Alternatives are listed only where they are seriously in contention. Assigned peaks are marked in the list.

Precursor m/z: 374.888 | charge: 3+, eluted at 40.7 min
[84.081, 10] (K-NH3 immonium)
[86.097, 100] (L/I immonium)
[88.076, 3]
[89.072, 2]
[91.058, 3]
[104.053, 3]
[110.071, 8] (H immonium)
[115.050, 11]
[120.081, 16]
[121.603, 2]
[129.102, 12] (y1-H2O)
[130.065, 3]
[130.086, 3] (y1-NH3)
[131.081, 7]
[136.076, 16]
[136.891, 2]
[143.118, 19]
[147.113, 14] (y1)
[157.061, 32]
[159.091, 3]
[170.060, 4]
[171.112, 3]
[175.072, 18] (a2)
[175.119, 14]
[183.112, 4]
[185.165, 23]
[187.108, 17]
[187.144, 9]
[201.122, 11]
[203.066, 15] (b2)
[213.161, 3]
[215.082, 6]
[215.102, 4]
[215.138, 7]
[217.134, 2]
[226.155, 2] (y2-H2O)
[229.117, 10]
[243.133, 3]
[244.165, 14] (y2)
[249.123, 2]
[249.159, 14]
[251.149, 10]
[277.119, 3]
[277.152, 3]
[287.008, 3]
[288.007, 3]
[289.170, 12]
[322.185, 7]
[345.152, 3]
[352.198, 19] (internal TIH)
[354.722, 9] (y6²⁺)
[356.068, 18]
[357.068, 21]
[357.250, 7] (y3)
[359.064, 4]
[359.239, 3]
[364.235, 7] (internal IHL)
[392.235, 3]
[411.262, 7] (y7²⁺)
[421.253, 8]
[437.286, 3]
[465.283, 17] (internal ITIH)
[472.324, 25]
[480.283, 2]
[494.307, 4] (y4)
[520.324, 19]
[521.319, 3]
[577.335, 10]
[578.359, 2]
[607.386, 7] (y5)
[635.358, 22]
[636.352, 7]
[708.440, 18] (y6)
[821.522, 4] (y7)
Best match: SDVITIHLPK
Probability: 0.99
Chemical formula: C51H87N13O15 | Monoisotopic mass: 1121.6445 Da | Protein's organism: Frankia alni | Observed mass: 1121.642 Da

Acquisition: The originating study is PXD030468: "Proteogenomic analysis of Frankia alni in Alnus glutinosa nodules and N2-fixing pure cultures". organism=Frankia alni. Sample conditions: strain: ACN14a. Proteins were proteolysed with trypsin. Acquisition was done on Q Exactive HF.